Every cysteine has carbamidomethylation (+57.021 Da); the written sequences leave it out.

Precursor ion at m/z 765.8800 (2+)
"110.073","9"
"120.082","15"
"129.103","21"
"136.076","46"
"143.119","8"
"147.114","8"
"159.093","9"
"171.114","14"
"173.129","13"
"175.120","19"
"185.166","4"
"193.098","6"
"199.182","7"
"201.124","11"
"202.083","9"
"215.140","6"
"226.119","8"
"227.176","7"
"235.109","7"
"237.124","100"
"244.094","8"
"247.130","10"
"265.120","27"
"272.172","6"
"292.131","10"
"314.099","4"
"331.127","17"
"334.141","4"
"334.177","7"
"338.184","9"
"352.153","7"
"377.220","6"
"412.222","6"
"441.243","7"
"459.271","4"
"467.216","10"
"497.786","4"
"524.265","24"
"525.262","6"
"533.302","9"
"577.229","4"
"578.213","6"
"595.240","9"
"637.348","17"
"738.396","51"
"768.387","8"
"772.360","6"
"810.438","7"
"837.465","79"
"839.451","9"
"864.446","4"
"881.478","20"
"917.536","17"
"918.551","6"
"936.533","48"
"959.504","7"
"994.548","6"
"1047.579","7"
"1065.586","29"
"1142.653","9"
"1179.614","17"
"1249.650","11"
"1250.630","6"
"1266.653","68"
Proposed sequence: TYSNEVVTLWYR [90%]
Chemical formula: C71H103N17O21
Monoisotopic mass: 1529.7514 Da
Precursor error: -3.9 ppm
Share of listed intensity explained: 66%
Backbone bonds with an ion: 10 of 11
Precursor neutral mass: 1529.745 Da
Interpreted peaks:
m/z 175.120: y1
m/z 338.184: y2
m/z 524.265: y3
m/z 637.348: y4
m/z 738.396: y5
m/z 837.465: y6
m/z 936.533: y7
m/z 1065.586: y8
m/z 1179.614: y9
m/z 1266.653: y10
m/z 265.120: b2
m/z 352.153: b3
m/z 595.240: b5
m/z 334.141: b3-H2O
m/z 577.229: b5-H2O
m/z 578.213: b5-NH3
m/z 237.124: a2
m/z 173.129: VT-CO internal
m/z 201.124: VT internal
m/z 202.083: SN internal
m/z 215.140: TL internal
m/z 244.094: NE internal
m/z 331.127: SNE internal
m/z 136.076: imm. Y
m/z 159.093: imm. W

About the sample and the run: Species of origin: Homo sapiens. Proteins were cut into peptides with trypsin. Fragment ions were generated by HCD.